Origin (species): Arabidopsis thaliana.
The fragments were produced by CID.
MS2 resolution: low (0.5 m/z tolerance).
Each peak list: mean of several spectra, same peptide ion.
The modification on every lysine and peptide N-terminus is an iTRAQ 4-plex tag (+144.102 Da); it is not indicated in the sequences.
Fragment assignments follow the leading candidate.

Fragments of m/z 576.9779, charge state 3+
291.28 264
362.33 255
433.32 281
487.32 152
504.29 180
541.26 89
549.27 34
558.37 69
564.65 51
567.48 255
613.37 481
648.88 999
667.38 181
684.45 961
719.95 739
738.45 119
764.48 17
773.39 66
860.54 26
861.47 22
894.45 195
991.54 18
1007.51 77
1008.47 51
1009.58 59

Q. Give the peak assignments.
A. y1 at 291.28, y2 at 362.33, y3 at 433.32, y4-NH3 or b10-H2O^2 at 487.32, y4 at 504.29, b6-H2O at 541.26, b12^2 at 613.37, b13^2 at 648.88, y5 at 667.38, b14^2 at 684.45, b15^2 at 719.95, y6 at 738.45, b8 at 773.39, b9 at 860.54, b10 at 991.54

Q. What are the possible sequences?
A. {"AGAGSATLSMAYAAAK": "99%"}

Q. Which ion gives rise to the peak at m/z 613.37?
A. The ion observed at m/z 613.37 is b12^2. It represents the first 12 residues (AGAGSATLSMAY), charge 2+.

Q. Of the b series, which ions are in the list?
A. b8, b9, b10, b12, b13, b14 and b15.

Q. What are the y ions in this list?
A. y1, y2, y3, y4, y5 and y6.